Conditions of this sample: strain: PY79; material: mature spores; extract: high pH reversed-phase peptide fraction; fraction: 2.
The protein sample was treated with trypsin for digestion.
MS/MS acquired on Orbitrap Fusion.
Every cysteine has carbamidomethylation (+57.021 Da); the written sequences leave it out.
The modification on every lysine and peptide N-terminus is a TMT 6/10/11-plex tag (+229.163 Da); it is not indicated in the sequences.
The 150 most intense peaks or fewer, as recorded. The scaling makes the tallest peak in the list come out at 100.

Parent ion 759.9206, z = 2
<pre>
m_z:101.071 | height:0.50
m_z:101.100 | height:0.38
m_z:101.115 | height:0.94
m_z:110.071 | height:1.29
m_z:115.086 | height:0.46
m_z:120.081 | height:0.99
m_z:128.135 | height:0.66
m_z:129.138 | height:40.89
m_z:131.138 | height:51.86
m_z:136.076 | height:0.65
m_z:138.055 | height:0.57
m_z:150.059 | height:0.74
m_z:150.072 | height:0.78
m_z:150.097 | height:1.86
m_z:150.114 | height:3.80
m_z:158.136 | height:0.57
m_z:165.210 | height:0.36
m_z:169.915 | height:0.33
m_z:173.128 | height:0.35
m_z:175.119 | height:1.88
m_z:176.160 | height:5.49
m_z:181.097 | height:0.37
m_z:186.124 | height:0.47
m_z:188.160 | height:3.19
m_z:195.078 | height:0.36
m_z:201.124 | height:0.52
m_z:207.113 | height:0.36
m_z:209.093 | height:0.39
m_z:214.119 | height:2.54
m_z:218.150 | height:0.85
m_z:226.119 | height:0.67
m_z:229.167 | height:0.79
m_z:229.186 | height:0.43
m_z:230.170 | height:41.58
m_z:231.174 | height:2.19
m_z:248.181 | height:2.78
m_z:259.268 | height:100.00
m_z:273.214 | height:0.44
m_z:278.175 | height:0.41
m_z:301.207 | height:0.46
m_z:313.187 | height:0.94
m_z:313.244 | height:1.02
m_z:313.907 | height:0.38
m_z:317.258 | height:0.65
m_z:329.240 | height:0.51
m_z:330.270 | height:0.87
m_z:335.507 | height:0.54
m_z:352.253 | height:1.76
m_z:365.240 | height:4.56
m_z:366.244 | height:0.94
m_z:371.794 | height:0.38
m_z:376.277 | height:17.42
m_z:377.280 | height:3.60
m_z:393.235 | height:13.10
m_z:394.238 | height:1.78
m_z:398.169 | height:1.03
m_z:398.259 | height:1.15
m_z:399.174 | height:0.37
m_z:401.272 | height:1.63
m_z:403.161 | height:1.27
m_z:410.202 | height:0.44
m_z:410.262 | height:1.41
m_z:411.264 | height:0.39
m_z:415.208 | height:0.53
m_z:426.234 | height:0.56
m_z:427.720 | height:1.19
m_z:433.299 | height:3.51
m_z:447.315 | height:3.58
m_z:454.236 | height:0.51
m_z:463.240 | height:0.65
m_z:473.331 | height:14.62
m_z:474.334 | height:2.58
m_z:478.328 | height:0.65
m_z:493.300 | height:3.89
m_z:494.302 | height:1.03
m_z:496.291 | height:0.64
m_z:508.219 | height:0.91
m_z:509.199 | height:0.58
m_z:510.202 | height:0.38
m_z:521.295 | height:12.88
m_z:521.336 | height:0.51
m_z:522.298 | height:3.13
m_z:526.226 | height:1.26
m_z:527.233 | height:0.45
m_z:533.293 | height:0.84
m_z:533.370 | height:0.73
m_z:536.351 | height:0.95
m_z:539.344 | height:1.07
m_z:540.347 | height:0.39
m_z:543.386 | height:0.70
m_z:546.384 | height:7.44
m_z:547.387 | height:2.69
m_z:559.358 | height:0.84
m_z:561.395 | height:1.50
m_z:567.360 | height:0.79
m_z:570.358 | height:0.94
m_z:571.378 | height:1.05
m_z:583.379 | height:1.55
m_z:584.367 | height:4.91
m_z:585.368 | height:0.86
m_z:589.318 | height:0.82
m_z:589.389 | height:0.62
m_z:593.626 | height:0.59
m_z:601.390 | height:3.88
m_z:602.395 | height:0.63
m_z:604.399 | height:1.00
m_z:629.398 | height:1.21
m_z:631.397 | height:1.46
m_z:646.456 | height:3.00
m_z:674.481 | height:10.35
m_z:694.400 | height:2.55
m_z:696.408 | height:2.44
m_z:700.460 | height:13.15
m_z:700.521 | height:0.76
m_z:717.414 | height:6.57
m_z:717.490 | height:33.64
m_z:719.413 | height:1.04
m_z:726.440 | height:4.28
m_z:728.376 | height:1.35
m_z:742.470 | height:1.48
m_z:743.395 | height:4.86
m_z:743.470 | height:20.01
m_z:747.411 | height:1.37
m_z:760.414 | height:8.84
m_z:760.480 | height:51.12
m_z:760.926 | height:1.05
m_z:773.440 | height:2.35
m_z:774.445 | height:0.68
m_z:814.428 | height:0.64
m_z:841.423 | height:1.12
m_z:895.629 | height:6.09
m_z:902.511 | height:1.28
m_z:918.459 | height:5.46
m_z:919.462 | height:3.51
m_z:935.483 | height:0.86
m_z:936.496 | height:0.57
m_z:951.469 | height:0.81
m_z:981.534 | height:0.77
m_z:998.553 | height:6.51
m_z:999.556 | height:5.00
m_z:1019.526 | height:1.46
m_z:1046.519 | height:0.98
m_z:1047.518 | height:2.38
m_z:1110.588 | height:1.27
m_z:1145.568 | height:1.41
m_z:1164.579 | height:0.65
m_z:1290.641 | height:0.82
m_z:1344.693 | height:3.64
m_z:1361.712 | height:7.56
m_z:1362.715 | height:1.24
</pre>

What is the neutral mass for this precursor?
1517.827 Da, i.e. (m/z − 1.00728) × 2.

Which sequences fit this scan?
YQPQGDQPK, very high

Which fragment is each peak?
131.138 (reporter), 230.170 (whole tag), 129.138 (reporter), 376.277 (y1), 473.331 (y2), 393.235 (b1), 521.295 (b2), 998.553 (y7), 918.459 (b6), 999.556 (y7 isotope), 584.367 (y3-NH3), 365.240 (a1), 493.300 (a2), 601.390 (y3), 377.280 (y1 isotope), 919.462 (b6 isotope), 522.298 (b2 isotope), 474.334 (y2 isotope), 773.440 (y5), 231.174 (whole tag isotope), 394.238 (b1 isotope), 583.379 (y3-H2O), 526.226 (internal PQGDQ), 494.302 (a2 isotope), 398.169 (internal PQGD), 1046.519 (b7), 366.244 (a1 isotope), 585.368 (y3-NH3 isotope), 981.534 (y7-NH3), 774.445 (y5 isotope), 128.135 (reporter), 136.076 (imm. Y), 602.395 (y3 isotope), 101.071 (imm. Q), 527.233 (internal PQGDQ isotope), 399.174 (internal PQGD isotope)

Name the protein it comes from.
UvrABC system protein B (uvrB, P37954), residues 11 to 19.

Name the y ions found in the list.
y1, y2, y3, y5 and y7.

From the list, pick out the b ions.
b1, b2, b6 and b7.

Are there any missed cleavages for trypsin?
Zero missed sites.